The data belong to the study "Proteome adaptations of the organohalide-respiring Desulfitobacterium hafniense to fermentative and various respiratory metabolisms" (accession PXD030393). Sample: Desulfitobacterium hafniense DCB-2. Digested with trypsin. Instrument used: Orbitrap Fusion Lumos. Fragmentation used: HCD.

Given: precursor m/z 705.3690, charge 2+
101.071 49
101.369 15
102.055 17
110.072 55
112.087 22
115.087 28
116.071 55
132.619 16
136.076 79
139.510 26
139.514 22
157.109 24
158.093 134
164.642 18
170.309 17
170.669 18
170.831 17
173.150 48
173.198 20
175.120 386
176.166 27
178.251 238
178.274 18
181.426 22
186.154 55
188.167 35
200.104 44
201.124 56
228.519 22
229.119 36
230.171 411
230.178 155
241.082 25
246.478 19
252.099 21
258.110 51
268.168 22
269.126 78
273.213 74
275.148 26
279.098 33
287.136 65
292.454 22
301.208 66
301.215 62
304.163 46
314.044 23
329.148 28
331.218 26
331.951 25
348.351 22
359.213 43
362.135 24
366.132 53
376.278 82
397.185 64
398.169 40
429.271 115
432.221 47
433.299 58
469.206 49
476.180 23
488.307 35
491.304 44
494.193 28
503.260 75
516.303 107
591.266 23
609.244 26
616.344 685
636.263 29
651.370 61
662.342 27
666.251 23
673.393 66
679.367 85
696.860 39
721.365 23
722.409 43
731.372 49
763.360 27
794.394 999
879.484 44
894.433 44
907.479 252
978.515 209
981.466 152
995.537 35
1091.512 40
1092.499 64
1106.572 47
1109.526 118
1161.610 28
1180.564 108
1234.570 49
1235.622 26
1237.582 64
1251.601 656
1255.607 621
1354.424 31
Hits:
1. (+229.16)-AQSYDIAQER 0.99
Modifications: a TMT 6/10/11-plex tag on the N-terminus
Precursor mass error: +6.0 ppm
Bond coverage: 9 of 9
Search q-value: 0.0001
Protein match: Dihydropteroate synthase DHPS (Dhaf_0722, B8FW00)
Organism: Desulfitobacterium hafniense
Peak labels:
  101.071 imm(Q)
  102.055 imm(E)
  112.087 imm(R-17)
  136.076 imm(Y)
  157.109 y1-18
  158.093 y1-17
  175.120 y1
  200.104 int(AQ)
  201.124 int(DI-28)
  229.119 int(DI)
  230.171 whole tag
  258.110 int(QE)
  273.213 a1
  279.098 int(YD)
  287.136 y2-17
  301.208 b1
  304.163 y2
  329.148 int(AQE)
  366.132 int(SYD)
  429.271 b2
  432.221 y3
  488.307 a3
  494.193 int(QSYD)
  503.260 y4
  516.303 b3
  616.344 y5
  651.370 a4
  662.342 b4-17
  679.367 b4
  696.860 prec-17^2+
  731.372 y6
  794.394 b5
  879.484 a6
  894.433 y7
  907.479 b6
  978.515 b7
  981.466 y8
  1091.512 y9-18
  1092.499 y9-17
  1106.572 b8
  1109.526 y9
  1235.622 b9